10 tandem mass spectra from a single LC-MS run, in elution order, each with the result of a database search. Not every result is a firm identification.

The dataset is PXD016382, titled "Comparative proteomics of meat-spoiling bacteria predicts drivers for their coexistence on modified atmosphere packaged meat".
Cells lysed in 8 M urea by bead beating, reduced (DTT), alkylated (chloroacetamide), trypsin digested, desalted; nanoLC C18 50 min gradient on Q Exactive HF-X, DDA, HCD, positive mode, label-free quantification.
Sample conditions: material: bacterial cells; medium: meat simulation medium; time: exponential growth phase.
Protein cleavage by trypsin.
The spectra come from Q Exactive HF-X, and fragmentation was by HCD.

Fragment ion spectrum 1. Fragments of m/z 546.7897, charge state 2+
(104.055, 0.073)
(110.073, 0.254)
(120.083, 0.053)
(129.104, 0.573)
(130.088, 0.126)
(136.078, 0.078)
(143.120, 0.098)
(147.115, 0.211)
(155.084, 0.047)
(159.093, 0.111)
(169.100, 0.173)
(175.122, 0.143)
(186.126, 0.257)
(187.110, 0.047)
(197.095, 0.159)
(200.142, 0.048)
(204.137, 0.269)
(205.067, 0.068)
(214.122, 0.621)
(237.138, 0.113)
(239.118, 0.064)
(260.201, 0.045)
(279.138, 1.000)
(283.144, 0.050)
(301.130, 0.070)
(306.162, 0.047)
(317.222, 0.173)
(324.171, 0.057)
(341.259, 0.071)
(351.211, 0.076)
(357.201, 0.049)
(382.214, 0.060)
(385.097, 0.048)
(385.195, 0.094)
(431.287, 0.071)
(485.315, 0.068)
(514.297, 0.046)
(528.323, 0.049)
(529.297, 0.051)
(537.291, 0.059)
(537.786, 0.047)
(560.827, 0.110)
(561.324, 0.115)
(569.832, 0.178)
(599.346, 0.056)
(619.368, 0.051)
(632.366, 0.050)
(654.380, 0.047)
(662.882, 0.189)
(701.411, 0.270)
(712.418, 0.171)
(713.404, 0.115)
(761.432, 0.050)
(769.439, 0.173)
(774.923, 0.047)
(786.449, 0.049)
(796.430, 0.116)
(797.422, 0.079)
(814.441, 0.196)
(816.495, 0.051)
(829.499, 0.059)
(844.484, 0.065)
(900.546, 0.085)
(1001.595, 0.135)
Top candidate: KLVEENTPY 0.95
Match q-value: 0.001
Precursor neutral mass: 1091.565 Da
Identified fragments: 279.138 y2; 814.441 b7; 796.430 b7-H2O; 797.422 b7-NH3; 136.078 imm. Y; 341.259 b3; 599.346 b5; 786.449 a7; 357.201 b6 2+; 537.786 p-H2O 2+

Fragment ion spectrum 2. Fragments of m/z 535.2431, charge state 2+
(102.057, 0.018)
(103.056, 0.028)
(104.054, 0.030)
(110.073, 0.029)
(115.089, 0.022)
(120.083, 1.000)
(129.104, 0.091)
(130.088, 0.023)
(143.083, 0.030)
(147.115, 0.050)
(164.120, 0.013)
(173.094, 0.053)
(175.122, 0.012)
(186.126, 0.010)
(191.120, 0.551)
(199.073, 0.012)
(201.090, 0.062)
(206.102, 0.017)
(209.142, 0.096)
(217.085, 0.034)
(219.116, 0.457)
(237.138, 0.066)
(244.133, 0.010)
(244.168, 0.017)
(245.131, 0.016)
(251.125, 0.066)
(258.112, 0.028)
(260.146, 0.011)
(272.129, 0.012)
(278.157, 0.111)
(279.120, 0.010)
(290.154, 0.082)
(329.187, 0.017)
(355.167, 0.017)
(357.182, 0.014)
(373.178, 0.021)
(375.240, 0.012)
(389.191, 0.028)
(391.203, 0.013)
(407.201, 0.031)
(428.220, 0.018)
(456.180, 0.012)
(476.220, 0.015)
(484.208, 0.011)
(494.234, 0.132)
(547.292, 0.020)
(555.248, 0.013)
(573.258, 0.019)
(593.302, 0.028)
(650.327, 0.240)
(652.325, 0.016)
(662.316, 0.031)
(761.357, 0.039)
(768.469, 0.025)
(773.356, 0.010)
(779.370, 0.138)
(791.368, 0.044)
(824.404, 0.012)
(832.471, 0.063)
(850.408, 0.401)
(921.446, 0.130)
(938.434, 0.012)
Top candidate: MFEN(deam)GDISR 0.80
Precursor neutral mass: 1068.472 Da
Identified fragments: 120.083 imm. F; 251.125 a2; 791.368 y7; 662.316 y6; 104.054 imm. M; 373.178 internal-GDIS; 547.292 y5; 102.057 imm. E; 245.131 y2-NH3; 375.240 y3; 175.122 y1; 938.434 y8; 279.120 b2; 773.356 y7-H2O

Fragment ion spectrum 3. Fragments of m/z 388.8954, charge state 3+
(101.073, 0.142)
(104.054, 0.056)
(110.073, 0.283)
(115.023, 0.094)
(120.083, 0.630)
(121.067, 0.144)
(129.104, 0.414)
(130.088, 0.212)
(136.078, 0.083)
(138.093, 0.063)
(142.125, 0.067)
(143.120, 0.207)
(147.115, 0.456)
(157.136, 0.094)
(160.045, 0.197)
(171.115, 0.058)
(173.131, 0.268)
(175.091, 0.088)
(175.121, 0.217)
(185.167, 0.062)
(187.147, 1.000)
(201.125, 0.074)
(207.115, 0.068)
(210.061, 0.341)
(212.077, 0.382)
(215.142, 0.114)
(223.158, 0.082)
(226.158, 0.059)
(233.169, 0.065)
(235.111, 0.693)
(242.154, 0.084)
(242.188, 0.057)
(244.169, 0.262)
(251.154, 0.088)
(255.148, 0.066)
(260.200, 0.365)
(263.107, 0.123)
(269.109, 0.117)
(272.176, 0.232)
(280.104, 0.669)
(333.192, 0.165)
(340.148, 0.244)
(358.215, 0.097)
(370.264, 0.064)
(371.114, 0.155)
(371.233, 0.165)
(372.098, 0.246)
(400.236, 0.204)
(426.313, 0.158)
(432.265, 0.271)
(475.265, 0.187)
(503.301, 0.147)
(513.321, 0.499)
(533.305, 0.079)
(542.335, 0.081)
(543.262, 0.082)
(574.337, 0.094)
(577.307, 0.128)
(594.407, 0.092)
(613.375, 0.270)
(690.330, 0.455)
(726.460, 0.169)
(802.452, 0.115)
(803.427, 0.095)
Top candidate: VAMHIAAINPK 0.99
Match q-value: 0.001
Precursor neutral mass: 1163.664 Da
Identified fragments: 147.115 y1; 129.104 y1-H2O; 110.073 imm. H; 432.265 y8 2+; 613.375 y6; 244.169 y2; 130.088 y1-NH3; 143.120 a2; 726.460 y7; 358.215 y3; 542.335 y5; 533.305 y10 2+; 226.158 y2-H2O; 171.115 b2; 104.054 imm. M

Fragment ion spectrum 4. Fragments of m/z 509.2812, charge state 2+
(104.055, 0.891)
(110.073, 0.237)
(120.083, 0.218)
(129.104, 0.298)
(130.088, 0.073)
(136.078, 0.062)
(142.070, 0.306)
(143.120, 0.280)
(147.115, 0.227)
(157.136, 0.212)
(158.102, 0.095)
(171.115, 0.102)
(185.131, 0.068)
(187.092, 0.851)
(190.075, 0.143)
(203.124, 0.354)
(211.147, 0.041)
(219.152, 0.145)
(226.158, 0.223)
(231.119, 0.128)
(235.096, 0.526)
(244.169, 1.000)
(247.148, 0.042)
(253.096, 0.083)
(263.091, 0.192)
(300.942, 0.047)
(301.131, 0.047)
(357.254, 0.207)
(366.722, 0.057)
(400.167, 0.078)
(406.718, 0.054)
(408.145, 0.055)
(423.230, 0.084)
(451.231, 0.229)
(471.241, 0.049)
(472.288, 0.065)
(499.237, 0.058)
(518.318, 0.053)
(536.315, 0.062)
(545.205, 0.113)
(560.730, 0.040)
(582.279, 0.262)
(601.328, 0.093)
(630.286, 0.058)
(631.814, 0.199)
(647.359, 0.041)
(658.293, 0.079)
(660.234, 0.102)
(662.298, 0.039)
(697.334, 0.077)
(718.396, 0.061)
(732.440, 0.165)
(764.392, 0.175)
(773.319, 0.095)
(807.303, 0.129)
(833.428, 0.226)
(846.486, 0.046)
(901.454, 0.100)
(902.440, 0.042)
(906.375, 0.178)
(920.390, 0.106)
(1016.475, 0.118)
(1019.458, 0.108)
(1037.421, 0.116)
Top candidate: ALDAEMVLR 0.75
Precursor neutral mass: 1016.548 Da
Identified fragments: 104.055 imm. M; 833.428 y7; 157.136 a2; 185.131 b2; 718.396 y6; 518.318 y4; 647.359 y5

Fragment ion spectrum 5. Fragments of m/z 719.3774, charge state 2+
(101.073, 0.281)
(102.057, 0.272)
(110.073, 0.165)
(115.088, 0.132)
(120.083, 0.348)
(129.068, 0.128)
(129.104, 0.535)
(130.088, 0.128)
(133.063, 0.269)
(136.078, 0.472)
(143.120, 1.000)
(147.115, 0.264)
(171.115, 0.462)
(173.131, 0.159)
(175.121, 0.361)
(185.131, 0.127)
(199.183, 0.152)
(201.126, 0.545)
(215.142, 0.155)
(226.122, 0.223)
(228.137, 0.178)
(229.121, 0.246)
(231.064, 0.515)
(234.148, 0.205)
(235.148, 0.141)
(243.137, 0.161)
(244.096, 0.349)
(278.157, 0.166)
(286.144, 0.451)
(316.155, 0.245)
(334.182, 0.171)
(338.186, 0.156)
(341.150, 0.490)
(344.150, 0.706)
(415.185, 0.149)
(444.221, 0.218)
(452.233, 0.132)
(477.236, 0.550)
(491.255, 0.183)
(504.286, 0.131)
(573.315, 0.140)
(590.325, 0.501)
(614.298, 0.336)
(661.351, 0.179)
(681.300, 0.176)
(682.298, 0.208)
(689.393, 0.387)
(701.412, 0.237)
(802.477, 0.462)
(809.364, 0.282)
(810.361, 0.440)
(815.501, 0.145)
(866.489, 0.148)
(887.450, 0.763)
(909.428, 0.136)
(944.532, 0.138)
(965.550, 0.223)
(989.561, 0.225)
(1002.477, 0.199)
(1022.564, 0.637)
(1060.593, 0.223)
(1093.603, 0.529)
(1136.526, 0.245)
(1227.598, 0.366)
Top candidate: DDIAGYLVINESK isolated at M+1 0.99
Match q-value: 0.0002
Protein match: ABC transporter permease (RAK27_06870, A0AAW9K3U4)
Position in protein: 90-102
Organism: Carnobacterium maltaromaticum
Precursor neutral mass: 1436.740 Da (M+1 peak)
Identified fragments: 344.150 b3; 1022.564 y9; 477.236 y4; 129.104 y1-H2O; 1093.603 y10; 231.064 b2; 590.325 y5; 136.078 imm. Y; 802.477 y7; 689.393 y6; 102.057 imm. E; 147.115 y1; 316.155 a3; 965.550 y8; 234.148 y2; 334.182 internal-GYL; 415.185 b4; 130.088 y1-NH3

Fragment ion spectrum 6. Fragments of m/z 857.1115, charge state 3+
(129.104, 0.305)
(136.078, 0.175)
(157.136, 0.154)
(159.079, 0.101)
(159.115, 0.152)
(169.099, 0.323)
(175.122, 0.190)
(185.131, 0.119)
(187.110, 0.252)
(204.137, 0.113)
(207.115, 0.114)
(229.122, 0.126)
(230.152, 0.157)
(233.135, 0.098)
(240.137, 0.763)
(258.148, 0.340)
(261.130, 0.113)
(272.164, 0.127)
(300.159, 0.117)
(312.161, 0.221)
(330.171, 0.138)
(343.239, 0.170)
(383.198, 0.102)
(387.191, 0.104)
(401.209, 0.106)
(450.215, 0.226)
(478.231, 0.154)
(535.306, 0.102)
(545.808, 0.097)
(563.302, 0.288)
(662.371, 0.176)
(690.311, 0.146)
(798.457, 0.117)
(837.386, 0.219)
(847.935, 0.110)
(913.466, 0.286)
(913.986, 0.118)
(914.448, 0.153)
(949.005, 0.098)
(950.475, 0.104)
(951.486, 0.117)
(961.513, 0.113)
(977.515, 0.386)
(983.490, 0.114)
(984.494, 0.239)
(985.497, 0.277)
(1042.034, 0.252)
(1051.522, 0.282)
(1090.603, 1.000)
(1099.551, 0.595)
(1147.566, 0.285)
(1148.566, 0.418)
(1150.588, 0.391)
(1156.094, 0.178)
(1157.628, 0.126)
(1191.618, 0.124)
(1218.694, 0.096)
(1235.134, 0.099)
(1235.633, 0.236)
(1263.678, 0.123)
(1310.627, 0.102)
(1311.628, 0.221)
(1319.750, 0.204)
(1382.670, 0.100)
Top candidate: VSALDEGADDYITKPFGTSELLAR isolated at M+1 0.99
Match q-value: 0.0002
Protein match: Response regulator transcription factor (RAK27_01985, A0AAW9JXL6)
Position in protein: 90-113
Organism: Carnobacterium maltaromaticum
Precursor neutral mass: 2568.313 Da (M+1 peak)
Identified fragments: 1090.603 y10; 240.137 b3-H2O; 1099.551 y20 2+; 977.515 y18 2+; 258.148 b3; 169.099 b2-H2O; 1147.566 y21-NH3 2+; 187.110 b2; 1042.034 y19 2+; 1235.633 y23 2+ isotope; 312.161 internal-SEL-H2O; 1319.750 y12; 175.122 y1; 1156.094 y21 2+; 136.078 imm. Y; 343.239 internal-ITK; 230.152 a3; 157.136 internal-AL-CO; 159.115 a2; 330.171 internal-SEL; 272.164 internal-SAL; 229.122 internal-LD; 1191.618 y22 2+; 185.131 internal-AL; 798.457 y14 2+; 300.159 internal-ALD; 387.191 internal-SALD; 159.079 internal-SA; 1235.134 y23 2+; 949.005 y17 2+; 545.808 y10 2+; 1218.694 y11

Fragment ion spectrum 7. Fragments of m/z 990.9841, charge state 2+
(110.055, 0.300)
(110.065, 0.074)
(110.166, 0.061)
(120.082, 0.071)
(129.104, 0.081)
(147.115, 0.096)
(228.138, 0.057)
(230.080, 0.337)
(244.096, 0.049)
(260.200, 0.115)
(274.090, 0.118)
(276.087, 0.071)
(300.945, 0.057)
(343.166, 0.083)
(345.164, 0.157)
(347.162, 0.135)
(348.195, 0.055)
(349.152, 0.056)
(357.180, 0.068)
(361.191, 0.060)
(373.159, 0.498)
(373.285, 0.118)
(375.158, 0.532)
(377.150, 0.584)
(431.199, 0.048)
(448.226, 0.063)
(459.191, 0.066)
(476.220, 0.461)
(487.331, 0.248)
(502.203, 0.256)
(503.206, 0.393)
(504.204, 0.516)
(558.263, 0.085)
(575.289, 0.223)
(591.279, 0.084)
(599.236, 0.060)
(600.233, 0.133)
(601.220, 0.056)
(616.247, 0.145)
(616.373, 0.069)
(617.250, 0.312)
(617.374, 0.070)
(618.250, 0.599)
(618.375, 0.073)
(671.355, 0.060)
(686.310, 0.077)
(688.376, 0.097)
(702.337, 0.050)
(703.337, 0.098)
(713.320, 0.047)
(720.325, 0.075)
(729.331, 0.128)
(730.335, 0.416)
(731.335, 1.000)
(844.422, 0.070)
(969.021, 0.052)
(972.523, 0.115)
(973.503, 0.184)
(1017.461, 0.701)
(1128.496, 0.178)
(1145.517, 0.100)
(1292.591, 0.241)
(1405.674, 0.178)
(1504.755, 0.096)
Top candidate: DNFVVLFQPAEENESGGK isolated at M+1 0.99
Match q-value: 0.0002
Protein match: N-acetyldiaminopimelate deacetylase (RAK27_06825, A0AAW9JS69)
Position in protein: 118-135
Organism: Carnobacterium maltaromaticum
Precursor neutral mass: 1979.954 Da (M+1 peak)
Identified fragments: 1017.461 y10; 377.150 b3; 476.220 b4; 230.080 b2; 1292.591 y12; 575.289 b5; 1128.496 y11-NH3; 1405.674 y13; 1145.517 y11; 703.337 y13 2+; 688.376 b6; 147.115 y1; 1504.755 y14; 558.263 b5-NH3; 591.279 y6; 129.104 y1-H2O; 720.325 y7; 120.082 imm. F; 459.191 b4-NH3; 448.226 a4; 361.191 internal-NFV; 349.152 a3; 348.195 y4

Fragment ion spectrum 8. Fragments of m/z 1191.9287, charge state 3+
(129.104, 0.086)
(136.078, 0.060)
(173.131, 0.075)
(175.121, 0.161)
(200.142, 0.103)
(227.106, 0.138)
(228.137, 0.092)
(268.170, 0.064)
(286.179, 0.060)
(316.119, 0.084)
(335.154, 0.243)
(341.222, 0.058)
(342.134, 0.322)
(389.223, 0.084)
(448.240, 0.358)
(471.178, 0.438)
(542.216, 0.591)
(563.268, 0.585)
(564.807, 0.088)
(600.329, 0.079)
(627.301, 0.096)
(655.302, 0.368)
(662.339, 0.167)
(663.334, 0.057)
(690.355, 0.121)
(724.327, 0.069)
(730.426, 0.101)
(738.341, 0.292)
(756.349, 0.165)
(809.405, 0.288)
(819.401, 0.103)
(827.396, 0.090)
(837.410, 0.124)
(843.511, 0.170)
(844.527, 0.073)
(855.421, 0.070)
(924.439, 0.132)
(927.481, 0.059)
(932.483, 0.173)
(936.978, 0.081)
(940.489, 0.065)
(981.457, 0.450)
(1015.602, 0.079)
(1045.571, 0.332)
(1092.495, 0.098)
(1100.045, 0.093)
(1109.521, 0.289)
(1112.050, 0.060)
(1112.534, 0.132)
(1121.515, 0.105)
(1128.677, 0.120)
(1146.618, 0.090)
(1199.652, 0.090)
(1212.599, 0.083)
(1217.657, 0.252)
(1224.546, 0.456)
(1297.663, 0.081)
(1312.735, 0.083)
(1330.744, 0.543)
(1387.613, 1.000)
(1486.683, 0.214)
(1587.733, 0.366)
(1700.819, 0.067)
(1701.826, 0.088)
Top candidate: SDPYKVELITALPEDEAITVYDQGDFVDLC(cam)R isolated at M+2 0.99
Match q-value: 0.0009
Protein match: Threonine--tRNA ligase (thrS, A0AAW9KAG6)
Position in protein: 152-182
Organism: Carnobacterium maltaromaticum
Precursor neutral mass: 3572.764 Da (M+2 peak)
Identified fragments: 1387.613 y11; 542.216 internal-PEDEA; 563.268 y4; 1330.744 b12; 1224.546 y10; 981.457 y8; 471.178 internal-PEDE; 655.302 internal-PEDEAI; 1587.733 y13; 448.240 y3; 1045.571 b9; 342.134 internal-PED; 1109.521 y9; 809.405 y6; 1217.657 b11; 335.154 y2; 1486.683 y12; 932.483 b8; 662.339 y5; 175.121 y1; 227.106 internal-PE; 924.439 y7; 690.355 b6; 1121.515 y19 2+; 819.401 b7; 730.426 internal-PYKVEL; 1092.495 y9-NH3; 1199.652 b11-H2O; 1146.618 b10; 564.807 b10-H2O 2+; 1701.826 y14 isotope; 316.119 internal-DEA; 389.223 internal-PYK; 1312.735 b12-H2O; 600.329 b11-H2O 2+; 1700.819 y14; 268.170 internal-ITA-H2O; 136.078 imm. Y; 286.179 internal-ITA; 927.481 b17-H2O 2+

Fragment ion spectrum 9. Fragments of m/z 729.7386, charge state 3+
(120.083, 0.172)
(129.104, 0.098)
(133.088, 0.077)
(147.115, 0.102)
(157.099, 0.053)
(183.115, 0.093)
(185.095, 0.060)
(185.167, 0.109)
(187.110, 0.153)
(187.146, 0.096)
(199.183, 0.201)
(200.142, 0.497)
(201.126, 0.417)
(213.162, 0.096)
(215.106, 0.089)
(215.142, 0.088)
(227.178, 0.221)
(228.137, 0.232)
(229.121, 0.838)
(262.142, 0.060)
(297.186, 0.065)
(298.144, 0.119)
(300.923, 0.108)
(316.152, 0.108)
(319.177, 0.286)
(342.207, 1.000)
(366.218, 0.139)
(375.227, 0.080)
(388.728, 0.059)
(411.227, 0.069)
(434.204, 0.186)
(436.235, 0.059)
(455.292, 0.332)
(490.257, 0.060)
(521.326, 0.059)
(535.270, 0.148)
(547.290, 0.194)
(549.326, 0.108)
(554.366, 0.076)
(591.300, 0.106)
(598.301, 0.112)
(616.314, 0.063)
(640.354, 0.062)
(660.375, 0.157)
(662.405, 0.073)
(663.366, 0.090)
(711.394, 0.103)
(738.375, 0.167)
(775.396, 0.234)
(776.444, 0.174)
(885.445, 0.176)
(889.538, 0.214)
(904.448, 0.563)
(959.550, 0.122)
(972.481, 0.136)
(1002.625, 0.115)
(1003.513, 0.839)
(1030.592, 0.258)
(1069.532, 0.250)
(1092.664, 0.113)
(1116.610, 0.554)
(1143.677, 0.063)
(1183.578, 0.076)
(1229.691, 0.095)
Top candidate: NLGQLHIIINPSFFTDLDK isolated at M+2 0.99
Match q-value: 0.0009
Protein match: Ureidoglycolate dehydrogenase (allD, A0AAW9JWC5)
Position in protein: 266-284
Organism: Carnobacterium maltaromaticum
Precursor neutral mass: 2186.194 Da (M+2 peak)
Identified fragments: 200.142 a2; 1069.532 y9; 228.137 b2; 889.538 b8; 885.445 y7; 776.444 b7; 120.083 imm. F; 738.375 y6; 535.270 y9 2+; 972.481 y8; 1002.625 b9; 591.300 y5; 147.115 y1; 129.104 y1-H2O; 663.366 b6; 375.227 y3; 1183.578 y10; 262.142 y2; 490.257 y4; 388.728 b7 2+; 436.235 internal-GQLH

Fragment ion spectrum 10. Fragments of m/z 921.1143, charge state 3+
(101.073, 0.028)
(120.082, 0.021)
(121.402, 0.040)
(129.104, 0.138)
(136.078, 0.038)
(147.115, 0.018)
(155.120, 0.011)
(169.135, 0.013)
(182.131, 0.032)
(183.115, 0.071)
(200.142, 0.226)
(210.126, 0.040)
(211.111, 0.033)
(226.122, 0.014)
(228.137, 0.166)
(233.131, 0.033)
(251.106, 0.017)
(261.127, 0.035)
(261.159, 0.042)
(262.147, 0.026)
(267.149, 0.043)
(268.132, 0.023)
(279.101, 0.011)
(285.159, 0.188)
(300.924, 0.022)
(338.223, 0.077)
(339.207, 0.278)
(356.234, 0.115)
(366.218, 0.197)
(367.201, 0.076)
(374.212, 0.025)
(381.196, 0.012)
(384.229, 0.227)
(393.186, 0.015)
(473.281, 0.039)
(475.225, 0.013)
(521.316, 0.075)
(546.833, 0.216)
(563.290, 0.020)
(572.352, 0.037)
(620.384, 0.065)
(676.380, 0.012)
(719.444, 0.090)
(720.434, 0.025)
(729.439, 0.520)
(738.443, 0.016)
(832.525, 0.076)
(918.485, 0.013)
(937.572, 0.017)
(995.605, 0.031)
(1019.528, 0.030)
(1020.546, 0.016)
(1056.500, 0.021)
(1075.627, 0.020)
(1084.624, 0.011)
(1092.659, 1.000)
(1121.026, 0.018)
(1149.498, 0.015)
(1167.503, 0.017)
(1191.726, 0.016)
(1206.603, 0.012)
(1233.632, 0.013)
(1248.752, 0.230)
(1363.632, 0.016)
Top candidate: DYYFHPAWSPVYDVTNQLGLMKD isolated at M+2 0.90
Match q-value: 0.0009
Protein match: FAD-dependent oxidoreductase (RAK27_14240, A0AAW9JTF6)
Position in protein: 414-436
Organism: Carnobacterium maltaromaticum
Precursor neutral mass: 2760.321 Da (M+2 peak)
Identified fragments: 136.078 imm. Y; 1019.528 y9; 101.073 imm. Q; 262.147 y2; 120.082 imm. F; 563.290 y5; 1167.503 b9; 251.106 a2; 1363.632 b11; 1149.498 b9-H2O; 393.186 y3; 1233.632 y11; 918.485 y8; 676.380 y6; 279.101 b2